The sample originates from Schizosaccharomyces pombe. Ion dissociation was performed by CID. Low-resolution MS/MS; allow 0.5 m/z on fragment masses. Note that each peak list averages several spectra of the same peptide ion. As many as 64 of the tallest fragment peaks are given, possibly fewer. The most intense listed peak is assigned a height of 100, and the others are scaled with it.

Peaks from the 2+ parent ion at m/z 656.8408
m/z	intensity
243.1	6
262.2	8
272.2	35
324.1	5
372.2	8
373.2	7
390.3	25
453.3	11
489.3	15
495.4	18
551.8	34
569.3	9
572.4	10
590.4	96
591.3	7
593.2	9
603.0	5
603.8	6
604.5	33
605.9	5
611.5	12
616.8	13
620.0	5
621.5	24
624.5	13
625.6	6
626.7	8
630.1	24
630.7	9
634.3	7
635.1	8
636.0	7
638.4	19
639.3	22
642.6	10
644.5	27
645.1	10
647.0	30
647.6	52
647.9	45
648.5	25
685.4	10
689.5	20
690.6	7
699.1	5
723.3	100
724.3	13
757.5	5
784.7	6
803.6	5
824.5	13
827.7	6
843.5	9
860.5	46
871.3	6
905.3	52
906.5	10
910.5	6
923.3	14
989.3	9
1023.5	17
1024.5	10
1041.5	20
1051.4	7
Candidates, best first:
* Q[-17.0265]VLEGNVTVQDK | near certain, 99%
Mods: cyclisation to pyroglutamate on Q1; Chemical formula: C56H93N15O21; Cleavages seen: 9 of 11; Protein's organism: Schizosaccharomyces pombe
Peak labels:
ion	m/z
y2	262.2
y3	390.3
y4	489.3
y5	590.4
y6	689.5
y7	803.6
y8	860.5
y9++	495.4
y10++	551.8
b4	453.3
b6	624.5
b7	723.3
b8	824.5
y3-H2O	372.2
y5-H2O	572.4
y8-NH3	843.5
precursor-H2O++	647.6
y5 iso1	591.3
b6 iso1	625.6
y6 iso1	690.6
b7 iso1	724.3